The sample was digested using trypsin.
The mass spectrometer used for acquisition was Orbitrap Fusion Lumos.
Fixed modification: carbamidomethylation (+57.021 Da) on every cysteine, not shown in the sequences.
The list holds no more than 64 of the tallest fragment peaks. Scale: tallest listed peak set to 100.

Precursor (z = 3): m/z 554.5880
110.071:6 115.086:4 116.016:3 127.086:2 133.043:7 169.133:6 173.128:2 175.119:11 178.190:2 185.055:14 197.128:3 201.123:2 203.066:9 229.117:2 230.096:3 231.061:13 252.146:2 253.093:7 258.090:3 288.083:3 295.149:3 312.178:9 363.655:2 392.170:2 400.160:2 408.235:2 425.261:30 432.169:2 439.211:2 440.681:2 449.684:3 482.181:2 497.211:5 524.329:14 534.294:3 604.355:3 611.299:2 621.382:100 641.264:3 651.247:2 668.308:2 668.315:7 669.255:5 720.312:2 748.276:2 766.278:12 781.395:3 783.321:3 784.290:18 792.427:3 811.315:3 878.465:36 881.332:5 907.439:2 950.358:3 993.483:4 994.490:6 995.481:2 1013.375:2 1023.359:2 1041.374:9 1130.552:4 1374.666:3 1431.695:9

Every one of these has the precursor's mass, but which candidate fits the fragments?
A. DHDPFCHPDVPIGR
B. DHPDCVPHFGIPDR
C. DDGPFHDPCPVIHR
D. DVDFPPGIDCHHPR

C
Matching the b and y ions to the spectrum gives 2 for A, 2 for B, 16 for C and 1 for D.

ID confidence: very high, 99%
Peak identities: immonium H 110.071, immonium C(cam) 133.043, int(PV-CO) 169.133, y1 175.119, int(PV) 197.128, a2 203.066, int(PC-CO) 230.096, b2 231.061, int(HD) 253.093, int(PC) 258.090, b3 288.083, y2-NH3 295.149, y2 312.178, int(FHD) 400.160, y3-NH3 408.235, y3 425.261, b8-H2O++ 432.169, int(GPFH) 439.211, int(PFHD) 497.211, y4 524.329, y5-NH3 604.355, y5 621.382, a6 641.264, b6-H2O 651.247, b6 669.255, b7-H2O 766.278, b7 784.290, y7 878.465, b8 881.332, y8 993.483, a9 1013.375, b9-H2O 1023.359, b9 1041.374, y9 1130.552, y11 1374.666, y12 1431.695